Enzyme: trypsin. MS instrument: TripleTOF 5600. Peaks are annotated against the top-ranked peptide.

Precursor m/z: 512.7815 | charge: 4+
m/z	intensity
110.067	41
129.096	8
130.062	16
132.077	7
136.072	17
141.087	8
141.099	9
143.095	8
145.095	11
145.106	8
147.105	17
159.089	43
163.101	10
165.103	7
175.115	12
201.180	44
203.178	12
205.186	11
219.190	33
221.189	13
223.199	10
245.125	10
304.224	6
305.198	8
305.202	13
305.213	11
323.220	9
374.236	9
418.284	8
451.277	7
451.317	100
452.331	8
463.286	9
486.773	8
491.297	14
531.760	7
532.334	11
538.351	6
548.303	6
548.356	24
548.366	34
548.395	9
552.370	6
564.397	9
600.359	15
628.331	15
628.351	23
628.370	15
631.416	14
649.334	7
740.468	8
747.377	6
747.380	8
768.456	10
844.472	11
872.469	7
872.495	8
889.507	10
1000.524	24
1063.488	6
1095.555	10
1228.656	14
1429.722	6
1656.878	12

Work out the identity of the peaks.
305.213 whole tag, 451.317 y1, 491.297 b1, 548.303 b6-18^2, 548.366 y2, 600.359 a2, 628.351 b2, 649.334 b8-18^2, 844.472 a4, 872.469 b4, 1000.524 b5, 1228.656 b7, 1429.722 b9

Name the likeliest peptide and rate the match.
1. [+304.2054]-WHPFQLDSNAPK[+304.2054], secure, 99%

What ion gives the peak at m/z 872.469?
The peak at m/z 872.469 comes from b4, that is, the first 4 residues (WHPF), charge 1+.